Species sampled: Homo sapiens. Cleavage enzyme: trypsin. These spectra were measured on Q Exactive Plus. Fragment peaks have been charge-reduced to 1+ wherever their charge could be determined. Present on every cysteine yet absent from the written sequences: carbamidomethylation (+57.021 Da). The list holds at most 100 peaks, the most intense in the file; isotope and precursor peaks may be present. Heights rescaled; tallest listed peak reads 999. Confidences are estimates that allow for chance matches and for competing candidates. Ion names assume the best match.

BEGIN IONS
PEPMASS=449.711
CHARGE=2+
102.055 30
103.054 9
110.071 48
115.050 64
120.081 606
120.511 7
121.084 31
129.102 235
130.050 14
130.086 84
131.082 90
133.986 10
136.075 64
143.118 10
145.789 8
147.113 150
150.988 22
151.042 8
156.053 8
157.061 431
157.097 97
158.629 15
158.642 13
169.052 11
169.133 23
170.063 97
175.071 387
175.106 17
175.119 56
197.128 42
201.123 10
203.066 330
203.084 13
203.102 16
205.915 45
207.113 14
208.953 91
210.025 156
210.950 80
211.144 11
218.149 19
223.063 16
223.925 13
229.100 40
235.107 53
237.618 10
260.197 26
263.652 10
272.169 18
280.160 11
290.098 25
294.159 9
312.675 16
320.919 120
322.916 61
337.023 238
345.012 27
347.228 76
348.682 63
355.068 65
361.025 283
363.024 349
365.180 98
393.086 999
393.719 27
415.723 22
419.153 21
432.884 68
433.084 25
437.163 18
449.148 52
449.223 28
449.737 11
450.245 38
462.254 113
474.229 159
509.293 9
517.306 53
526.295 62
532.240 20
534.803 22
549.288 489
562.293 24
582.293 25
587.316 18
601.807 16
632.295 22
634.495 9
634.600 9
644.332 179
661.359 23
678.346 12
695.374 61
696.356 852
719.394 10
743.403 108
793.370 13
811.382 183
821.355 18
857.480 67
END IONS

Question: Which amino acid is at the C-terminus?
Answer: Lysine, symbol K.

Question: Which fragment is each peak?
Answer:
147.113: y(1)
260.197: y(2)
347.228: y(3)
462.254: y(4)
549.288: y(5)
696.356: y(6)
348.682: y(6)^2+
811.382: y(7)
203.066: b(2)
437.163: b(4)
129.102: y(1)-18
130.086: y(1)-17
678.346: y(6)-18
793.370: y(7)-18
419.153: b(4)-18
175.071: a(2)
290.098: internal SDS
120.081: imm F
121.084: imm F M+1

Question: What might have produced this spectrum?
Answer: SDFSDSIK
Probability: 0.99
Lower-ranked matches: none found

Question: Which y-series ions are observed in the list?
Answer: y1, y2, y3, y4, y5, y6 and y7.

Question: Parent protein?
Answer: Transport and Golgi organization protein 1 homolog (MIA3, Q5JRA6), residues 828 to 835.

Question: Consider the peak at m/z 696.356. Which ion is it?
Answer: m/z 696.356 is identified as y(6), representing the last 6 residues (FSDSIK), charge 1+.